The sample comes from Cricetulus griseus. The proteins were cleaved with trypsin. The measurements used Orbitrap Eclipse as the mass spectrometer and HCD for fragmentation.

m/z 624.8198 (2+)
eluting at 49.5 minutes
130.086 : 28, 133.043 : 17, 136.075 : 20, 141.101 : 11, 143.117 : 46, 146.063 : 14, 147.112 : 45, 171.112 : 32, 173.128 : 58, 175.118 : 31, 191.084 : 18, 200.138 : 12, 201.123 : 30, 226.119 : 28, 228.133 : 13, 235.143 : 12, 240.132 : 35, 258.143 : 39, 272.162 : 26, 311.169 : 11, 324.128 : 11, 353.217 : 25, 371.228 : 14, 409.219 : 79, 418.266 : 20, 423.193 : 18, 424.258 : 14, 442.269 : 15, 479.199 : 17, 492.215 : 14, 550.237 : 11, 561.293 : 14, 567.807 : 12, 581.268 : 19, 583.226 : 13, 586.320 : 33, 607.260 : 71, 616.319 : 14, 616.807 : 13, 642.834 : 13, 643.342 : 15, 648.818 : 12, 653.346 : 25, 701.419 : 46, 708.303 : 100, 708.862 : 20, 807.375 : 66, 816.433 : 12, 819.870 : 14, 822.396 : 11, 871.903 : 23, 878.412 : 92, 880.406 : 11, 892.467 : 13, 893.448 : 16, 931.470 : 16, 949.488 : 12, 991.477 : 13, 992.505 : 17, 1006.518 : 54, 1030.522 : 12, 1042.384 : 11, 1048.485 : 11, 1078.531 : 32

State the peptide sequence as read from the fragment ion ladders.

A neutral mass of 1247.625 Da follows from the precursor at m/z 624.8198 with charge 2+.

Reading from the C-terminal end, the y series starts at water plus a proton (19.018):
y1 175.118: +156.100 = R
y? 479.199: +304.081 = a stretch that the mass alone does not identify
y? 550.237: +71.038 = A
y? 607.260: +57.023 = G
y? 708.303: +101.043 = T
y? 807.375: +99.072 = V
y? 878.412: +71.037 = A
y? 1078.531: +200.119 = perhaps L/I + S, or T + V (order unknown)
Final y -> MH+: 170.10 = perhaps A + V, or G + L/I (order unknown)

Starting from a proton (1.007), the b series reads from the N-terminus:
b2 171.112: +170.105 = perhaps A + V, or G + L/I (order unknown)
b3 258.143: +87.031 = S
b4 371.228: +113.085 = L/I
b5 442.269: +71.041 = A

Partial sequence: {170.105}SLAVTGA{304.081}R. Mass does not tell L from I, so L stands for either.

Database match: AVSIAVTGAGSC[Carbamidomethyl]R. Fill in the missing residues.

The gap of 170.105 is AV, calculated 170.106.
The gap of 304.081 is GSC[Carbamidomethyl], calculated 304.084.
Peptide mass: 1247.629 Da (calculated).

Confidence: confident, 99%
Fragment ions: y1 175.118, y4 479.199, y5 550.237, y6 607.260, y7 708.303, y8 807.375, y9 878.412, y11 1078.531, b2 171.112, b3 258.143, b4 371.228, b5 442.269, b3-H2O 240.132, b4-H2O 353.217, b5-H2O 424.258, a2 143.117, SI-CO internal 173.128, SI internal 201.123, imm C(cam) 133.043